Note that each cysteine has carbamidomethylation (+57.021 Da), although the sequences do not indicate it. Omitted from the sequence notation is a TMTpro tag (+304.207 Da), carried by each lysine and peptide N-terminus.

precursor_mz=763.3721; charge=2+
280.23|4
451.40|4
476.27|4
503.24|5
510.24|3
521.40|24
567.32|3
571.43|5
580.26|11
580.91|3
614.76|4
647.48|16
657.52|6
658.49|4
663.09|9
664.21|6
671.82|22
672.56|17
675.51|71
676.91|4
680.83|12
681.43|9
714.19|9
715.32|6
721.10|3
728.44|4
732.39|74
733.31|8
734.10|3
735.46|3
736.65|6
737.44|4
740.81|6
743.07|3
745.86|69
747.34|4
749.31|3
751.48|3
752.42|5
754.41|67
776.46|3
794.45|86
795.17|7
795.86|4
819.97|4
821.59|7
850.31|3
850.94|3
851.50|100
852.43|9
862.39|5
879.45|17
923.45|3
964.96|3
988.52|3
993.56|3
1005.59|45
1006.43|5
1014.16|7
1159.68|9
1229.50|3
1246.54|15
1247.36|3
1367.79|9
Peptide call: GGGGNFGPGPGSNF, firm
Mods: only the fixed ones | Chemical formula: C61[13C]7H97N17[15N]2O21 | Theoretical neutral mass: 1524.7282 Da | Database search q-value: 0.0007 | Source protein: Heterogeneous nuclear ribonucleoproteins A2/B1 (Hnrnpa2b1, O88569) | Protein positions: 214-227 | Protein's organism: Mus musculus | Peptide ends: one end was not made by the enzyme
Fragment matches: 280.23 -> y2, 476.27 -> b3, 503.24 -> y5-H2O, 521.40 -> y5, 647.48 -> b5, 675.51 -> y7, 732.39 -> y8, 733.31 -> y8 13C, 754.41 -> parent-H2O++, 776.46 -> b6-H2O, 794.45 -> b6, 851.50 -> b7, 852.43 -> b7 13C, 862.39 -> y9-NH3, 879.45 -> y9, 988.52 -> b9-NH3, 993.56 -> y10, 1005.59 -> b9, 1006.43 -> b9 13C, 1159.68 -> b11, 1246.54 -> b12, 1247.36 -> b12 13C

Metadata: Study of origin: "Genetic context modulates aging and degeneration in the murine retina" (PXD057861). The specimen is from Mus musculus. Sample details: material: retina; mixed conditions: nine mouse strains at 4, 12 and 18 months, both sexes, plus pooled carrier channel. Proteolysis: trypsin. How were the spectra acquired? On Orbitrap Eclipse, using CID. Low-resolution MS/MS; allow 0.5 m/z on fragment masses.